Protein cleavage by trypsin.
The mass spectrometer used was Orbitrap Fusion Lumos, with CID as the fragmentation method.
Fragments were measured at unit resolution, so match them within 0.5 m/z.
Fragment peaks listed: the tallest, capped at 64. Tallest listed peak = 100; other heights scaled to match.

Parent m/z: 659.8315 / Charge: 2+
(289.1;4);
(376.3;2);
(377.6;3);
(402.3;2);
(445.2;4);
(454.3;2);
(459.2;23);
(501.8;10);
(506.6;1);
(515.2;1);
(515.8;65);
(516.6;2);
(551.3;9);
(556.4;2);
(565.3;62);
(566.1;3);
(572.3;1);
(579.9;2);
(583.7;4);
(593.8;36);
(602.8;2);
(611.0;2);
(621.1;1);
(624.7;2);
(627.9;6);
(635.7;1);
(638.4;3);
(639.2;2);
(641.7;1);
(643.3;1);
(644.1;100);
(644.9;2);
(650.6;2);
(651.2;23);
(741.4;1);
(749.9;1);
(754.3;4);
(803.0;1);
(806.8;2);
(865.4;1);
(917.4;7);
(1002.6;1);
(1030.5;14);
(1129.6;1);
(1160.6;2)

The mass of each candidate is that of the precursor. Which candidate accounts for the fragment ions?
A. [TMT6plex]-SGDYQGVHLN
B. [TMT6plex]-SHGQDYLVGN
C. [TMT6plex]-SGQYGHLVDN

The answer is B, [TMT6plex]-SHGQDYLVGN.

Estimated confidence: 99%
What each peak is: 289.1 y_3 | 402.3 y_4 | 565.3 y_5 | 501.8 y_9²⁺ | 454.3 b_2 | 754.3 b_5 | 917.4 b_6 | 459.2 b_6²⁺ | 1030.5 b_7 | 515.8 b_7²⁺ | 1129.6 b_8 | 593.8 b_9²⁺ | 566.1 y_5 13C